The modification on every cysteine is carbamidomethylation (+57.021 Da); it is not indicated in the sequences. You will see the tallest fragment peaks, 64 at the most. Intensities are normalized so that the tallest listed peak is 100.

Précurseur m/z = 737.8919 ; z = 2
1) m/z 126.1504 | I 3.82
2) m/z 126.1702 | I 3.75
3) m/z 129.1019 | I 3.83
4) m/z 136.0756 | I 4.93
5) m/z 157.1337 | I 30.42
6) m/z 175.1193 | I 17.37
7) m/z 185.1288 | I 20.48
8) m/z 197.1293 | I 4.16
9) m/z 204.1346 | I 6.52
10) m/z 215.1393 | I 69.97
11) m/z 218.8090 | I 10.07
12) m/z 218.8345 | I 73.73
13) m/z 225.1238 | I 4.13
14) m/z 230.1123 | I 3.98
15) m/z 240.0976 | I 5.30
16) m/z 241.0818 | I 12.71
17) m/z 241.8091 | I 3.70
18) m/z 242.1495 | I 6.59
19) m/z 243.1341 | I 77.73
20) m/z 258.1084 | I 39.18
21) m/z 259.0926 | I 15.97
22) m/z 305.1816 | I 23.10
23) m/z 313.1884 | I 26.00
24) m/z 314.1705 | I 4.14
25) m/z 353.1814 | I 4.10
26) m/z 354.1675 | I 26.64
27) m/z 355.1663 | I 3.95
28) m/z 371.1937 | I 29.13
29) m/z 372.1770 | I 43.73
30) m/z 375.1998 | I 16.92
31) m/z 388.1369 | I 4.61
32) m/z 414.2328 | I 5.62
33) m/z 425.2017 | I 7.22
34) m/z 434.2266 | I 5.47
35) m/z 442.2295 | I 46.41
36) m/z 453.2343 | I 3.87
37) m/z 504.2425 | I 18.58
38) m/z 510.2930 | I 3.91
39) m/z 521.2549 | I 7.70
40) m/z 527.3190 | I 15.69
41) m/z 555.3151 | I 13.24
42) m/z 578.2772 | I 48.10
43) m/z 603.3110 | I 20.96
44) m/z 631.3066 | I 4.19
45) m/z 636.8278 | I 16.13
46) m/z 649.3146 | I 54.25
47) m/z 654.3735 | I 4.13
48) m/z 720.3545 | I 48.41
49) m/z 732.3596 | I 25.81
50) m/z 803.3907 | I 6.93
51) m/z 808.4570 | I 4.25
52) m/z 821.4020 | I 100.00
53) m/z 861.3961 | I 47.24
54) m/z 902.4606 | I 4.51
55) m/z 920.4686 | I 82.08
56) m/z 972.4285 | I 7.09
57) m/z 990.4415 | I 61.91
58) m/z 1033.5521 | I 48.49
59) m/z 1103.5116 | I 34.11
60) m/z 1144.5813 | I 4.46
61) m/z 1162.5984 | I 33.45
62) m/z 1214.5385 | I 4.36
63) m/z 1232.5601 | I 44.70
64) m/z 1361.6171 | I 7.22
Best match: ALQELVTAAGSETGK [99%]
Precursor error: +1.2 ppm
Share of listed intensity explained: 52%
Bond coverage: 12 of 14
Neutral mass: 1473.769 Da
Order taken from the database: A1-L2, G14-K15
Fragment annotation: y9 = 821.4020, y10 = 920.4686, y7 = 649.3146, y11 = 1033.5521, y8 = 720.3545, y6 = 578.2772, b4 = 442.2295, QE internal = 258.1084, y12 = 1162.5984, a2 = 157.1337, LQE internal = 371.1937, b3 = 313.1884, y3 = 305.1816, b2 = 185.1288, y13-H2O^2+ = 636.8278, a5 = 527.3190, b5 = 555.3151, y5 = 521.2549, b4-NH3 = 425.2017, y9-H2O = 803.3907, LQ internal = 242.1495, y2 = 204.1346, a4 = 414.2328, y4 = 434.2266, QE-H2O internal = 240.0976, y10-H2O = 902.4606, y12-H2O = 1144.5813, b8-H2O = 808.4570, y7-H2O = 631.3066, LQE-H2O internal = 353.1814, QE-CO internal = 230.1123, y1-H2O = 129.1019
Probably mixed in: IEELEEEVEAER/2 at m/z 737.85, with y1 = 175.1193, b2 = 243.1341, b3 = 372.1770, y3 = 375.1998, y4 = 504.2425, y5 = 603.3110, y7 = 861.3961, y8 = 990.4415, y10 = 1232.5601

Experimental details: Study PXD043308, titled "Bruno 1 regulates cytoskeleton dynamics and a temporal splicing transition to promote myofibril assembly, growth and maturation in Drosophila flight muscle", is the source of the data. Species sampled: Drosophila melanogaster. Conditions of this sample: material: flight muscle. Peptides were generated by digestion with trypsin. The measurements used Q Exactive HF as the mass spectrometer and HCD for fragmentation.